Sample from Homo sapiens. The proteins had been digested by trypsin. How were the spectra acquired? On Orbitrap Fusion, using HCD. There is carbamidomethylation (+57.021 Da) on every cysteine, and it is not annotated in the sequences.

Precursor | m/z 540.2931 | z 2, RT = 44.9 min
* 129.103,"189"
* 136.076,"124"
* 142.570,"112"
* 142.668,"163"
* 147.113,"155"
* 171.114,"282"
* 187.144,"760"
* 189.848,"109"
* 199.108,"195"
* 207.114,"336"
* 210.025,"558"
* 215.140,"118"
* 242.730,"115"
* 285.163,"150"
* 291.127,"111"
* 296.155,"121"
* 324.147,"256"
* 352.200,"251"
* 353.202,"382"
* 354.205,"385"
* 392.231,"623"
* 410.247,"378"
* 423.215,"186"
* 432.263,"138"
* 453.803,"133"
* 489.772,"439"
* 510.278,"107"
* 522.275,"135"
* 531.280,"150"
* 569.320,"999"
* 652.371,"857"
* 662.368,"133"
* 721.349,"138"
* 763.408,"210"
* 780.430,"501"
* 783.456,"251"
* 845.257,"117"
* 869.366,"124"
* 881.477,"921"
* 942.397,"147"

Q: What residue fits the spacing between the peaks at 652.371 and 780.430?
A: A difference of 128.059 is observed; it matches glutamine (Q), residue mass 128.059.

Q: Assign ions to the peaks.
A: 171.114 is a2+; 199.108 is b2+; 392.231 is y4-H2O+; 410.247 is y4+; 489.772 is y9++; 652.371 is y6+; 763.408 is y7-NH3+; 780.430 is y7+; 881.477 is y8+

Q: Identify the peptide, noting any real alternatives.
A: TPTQLEGATR(+6)
Certainty: confident
Alternative assignments: none close

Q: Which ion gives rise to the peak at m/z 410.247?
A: The ion observed at m/z 410.247 is y4+. It represents the last 4 residues (GATR), charge 1+.

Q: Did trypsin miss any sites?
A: No missed sites.

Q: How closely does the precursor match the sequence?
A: With a calculated m/z of 540.2930, the error comes to +0.2 ppm.